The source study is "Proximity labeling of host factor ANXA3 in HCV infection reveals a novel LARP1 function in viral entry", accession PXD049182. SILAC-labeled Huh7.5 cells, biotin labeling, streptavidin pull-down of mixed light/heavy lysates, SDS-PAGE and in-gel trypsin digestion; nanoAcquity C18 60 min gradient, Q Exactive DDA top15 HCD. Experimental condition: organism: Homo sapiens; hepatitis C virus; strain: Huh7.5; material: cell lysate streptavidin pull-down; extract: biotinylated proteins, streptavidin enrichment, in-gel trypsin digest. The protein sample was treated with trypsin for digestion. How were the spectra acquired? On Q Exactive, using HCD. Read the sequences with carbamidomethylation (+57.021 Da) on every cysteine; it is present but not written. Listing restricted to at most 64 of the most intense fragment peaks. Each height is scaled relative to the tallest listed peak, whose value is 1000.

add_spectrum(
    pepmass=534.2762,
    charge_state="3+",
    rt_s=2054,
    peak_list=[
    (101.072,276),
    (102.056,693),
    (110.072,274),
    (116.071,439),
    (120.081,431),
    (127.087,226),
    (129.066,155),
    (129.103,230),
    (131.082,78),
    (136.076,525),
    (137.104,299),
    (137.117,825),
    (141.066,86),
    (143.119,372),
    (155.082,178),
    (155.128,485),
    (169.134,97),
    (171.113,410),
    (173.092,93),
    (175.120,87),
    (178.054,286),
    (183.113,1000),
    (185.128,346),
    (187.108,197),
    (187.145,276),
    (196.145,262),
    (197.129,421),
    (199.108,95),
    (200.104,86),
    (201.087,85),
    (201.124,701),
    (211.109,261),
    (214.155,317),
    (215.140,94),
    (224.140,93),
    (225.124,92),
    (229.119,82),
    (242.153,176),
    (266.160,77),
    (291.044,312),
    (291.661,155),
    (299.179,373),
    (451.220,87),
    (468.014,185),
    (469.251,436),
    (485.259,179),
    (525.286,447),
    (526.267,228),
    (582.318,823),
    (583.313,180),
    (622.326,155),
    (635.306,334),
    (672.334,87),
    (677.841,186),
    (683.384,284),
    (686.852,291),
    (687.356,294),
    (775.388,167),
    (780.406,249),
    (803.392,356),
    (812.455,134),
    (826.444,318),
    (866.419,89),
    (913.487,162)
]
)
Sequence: EVEER(+10.01)PAPTPWGSK(+8.01) [0.99]
Precursor error: +3.5 ppm | Backbone bonds with an ion: 7 of 13 | From protein: Actin-related protein 2/3 complex subunit 1B (ARPC1B, O15143) | Observed mass: 1599.807 Da | Stretches of unproven order: E1-V2, E4-A7, P8-T9, G12-S13
Marked peaks: y1-H2O = 137.12; y5 = 582.32; a2 = 201.12; a1 = 102.06; y1 = 155.13; y3 = 299.18; b7-H2O = 803.39; b5-H2O = 635.31; y12²⁺ iso1 = 687.36; y12²⁺ = 686.85; b2-H2O = 211.11; y7 = 780.41; y12-H2O²⁺ = 677.84; y4 = 485.26; y5²⁺ = 291.66; y11²⁺ = 622.33; b8-NH3²⁺ = 451.22; b2 = 229.12